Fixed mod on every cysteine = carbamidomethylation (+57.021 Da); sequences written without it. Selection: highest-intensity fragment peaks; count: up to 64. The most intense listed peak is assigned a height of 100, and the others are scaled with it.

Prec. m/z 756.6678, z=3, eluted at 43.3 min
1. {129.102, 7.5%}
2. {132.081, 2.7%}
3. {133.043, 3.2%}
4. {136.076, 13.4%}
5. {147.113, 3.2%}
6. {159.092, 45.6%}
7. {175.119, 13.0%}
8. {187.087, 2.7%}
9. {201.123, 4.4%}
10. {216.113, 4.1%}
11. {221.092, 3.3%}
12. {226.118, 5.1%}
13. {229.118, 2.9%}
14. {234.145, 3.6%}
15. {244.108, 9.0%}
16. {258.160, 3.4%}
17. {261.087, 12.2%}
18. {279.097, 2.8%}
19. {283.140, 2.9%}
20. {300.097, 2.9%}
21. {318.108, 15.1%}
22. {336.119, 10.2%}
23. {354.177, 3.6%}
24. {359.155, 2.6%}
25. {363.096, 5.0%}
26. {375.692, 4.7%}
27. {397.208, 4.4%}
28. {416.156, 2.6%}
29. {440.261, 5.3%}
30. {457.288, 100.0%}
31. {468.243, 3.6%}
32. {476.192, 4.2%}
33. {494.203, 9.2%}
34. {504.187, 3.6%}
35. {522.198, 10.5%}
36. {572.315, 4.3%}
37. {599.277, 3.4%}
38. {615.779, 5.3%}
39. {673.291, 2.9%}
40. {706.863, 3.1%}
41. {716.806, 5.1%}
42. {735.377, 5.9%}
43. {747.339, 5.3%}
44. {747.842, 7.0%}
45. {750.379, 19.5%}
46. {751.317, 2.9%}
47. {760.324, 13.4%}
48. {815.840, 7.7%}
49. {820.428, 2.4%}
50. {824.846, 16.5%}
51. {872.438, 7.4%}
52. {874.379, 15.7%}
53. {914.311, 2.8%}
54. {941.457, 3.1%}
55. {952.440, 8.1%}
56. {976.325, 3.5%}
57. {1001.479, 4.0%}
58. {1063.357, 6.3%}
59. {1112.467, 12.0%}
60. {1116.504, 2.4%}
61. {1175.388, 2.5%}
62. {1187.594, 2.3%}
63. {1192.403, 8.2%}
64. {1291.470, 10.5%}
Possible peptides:
1. TSQNSVYGYGVCSDPANAYSK	90%
Modified residues: only the fixed ones; Elemental formula: C96H142N26O36S; Mass error: +0.7 ppm; Intensity explained: 16%; Cleavages seen: 7 of 20; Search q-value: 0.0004; Protein: Ferrichrome outer membrane transporter/phage receptor (fhuA, P06971); Protein positions: 340-360; Neutral mass: 2266.982 Da
Interpreted peaks: y1-H2O = 129.10, imm C(cam) = 133.04, imm Y = 136.08, y1 = 147.11, y2 = 234.15, y7++ = 375.69, y3 = 397.21, y4 = 468.24, b6-H2O = 599.28, y7 = 750.38, y9 = 952.44, y10 = 1112.47

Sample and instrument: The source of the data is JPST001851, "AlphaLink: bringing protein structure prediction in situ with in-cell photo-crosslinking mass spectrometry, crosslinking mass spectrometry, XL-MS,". The sample was sourced from Escherichia coli. Photo-leucine labelled E. coli UV-crosslinked in cells; membrane enrichment, SDS-PAGE in-gel trypsin digestion, SCX then SEC fractionation; C18 nanoLC on Orbitrap Fusion Lumos, DDA, decision-tree HCD, Orbitrap MS2. Recorded for this sample: run type: fraction series; strain: K12; material: cells; treatment: photo-leucine labelling and in-cell UV crosslinking; dose: 0.75 mM photo-leucine; time: 22 h growth; medium: M9 minimal medium with 0.2% glucose; extract: membrane fraction, crosslinked peptides enriched by SCX and SEC; fraction: SCX20_SEC10. Proteolysis was carried out with trypsin. Measurements were performed with Orbitrap Fusion Lumos as the instrument.